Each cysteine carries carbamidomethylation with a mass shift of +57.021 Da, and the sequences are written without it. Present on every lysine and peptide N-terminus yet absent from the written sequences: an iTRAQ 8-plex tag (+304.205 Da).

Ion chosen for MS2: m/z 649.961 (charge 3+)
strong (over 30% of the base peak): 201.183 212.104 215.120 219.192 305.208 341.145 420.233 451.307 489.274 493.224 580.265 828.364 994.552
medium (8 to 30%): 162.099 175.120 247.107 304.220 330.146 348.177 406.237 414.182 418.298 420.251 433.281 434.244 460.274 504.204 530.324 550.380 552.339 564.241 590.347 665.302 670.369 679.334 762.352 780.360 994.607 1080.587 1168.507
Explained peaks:
* 175.120 = y1 +R
* 493.224 = y4 +ACS
* 665.302 = y6 +TA
* 828.364 = y7 +Y
* 1168.507 = y10 +PNE
* 420.233 = b1 +D
* 580.265 = b2 +C
* 679.334 = b3 +V
* 341.145 = PNE internal
* 504.204 = PNEY internal
Rank 1: DCVTPNEYTAACSR (firm, 99%)
PTMs: only the fixed ones
Formula: C72[13C]7H126N23[15N]O29S2
Calculated mass: 1946.8769 Da
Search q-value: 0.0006
Measured neutral mass: 1946.861 Da

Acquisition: Origin (species): Rattus norvegicus. Conditions of this sample: strain: Sprague-Dawley; material: whole brain tissue; time: 24 h after surgery; mixed groups: cecal ligation and puncture sepsis and sham surgery. Enzymatic digestion was performed using trypsin. The experiment used TripleTOF 5600 as its mass spectrometer.